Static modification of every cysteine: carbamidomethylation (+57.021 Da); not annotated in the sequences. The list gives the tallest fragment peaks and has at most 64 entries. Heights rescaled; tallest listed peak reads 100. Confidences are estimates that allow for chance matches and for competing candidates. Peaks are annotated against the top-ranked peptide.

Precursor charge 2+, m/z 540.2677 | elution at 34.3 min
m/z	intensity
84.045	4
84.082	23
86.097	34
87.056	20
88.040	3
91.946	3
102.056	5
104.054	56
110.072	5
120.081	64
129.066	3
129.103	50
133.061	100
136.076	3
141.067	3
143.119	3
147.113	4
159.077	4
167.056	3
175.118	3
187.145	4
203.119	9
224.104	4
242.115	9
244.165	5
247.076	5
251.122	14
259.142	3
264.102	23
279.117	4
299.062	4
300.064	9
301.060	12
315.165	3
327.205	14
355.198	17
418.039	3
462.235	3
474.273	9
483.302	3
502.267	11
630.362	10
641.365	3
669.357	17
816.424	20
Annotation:
- y_1+ +N, 133.061
- y_2+ +M, 264.102
- b_3+ +GEK, 315.165
- b_7+, 669.357
- b_8+ +F, 816.424
- y_2-NH3+, 247.076
- a_2+, 159.077
- a_7+, 641.365
- internal PSG-H2O, 224.104
- internal PSG, 242.115
- internal FM-CO, 251.122
- internal FM, 279.117
- internal EKP, 355.198
- internal PSGLF, 502.267
- imm E-H2O, 84.045
- imm K-NH3, 84.082
- imm L/I, 86.097
- imm N, 87.056
- imm E, 102.056
- imm M, 104.054
- imm F, 120.081
Top candidate: GEKPSGLFMN, 0.90
Elemental formula: C47H74N12O15S; Mass error: +8.4 ppm; Share of listed intensity explained: 72%; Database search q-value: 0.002; Precursor neutral mass: 1078.521 Da

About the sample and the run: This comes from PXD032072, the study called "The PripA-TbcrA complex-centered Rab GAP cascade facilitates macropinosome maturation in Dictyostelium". Sample from Dictyostelium discoideum. The study identifies the PripA-TbcrA complex acting as a Rab GAP cascade during macropinosome maturation in Dictyostelium. Proteins bound to PripA-GFP were pulled down with anti-GFP beads, separated by SDS-PAGE, and each lane was cut into three slices for LC-MS/MS. Cleavage enzyme: trypsin. Instrument: Q Exactive (fragmentation by HCD).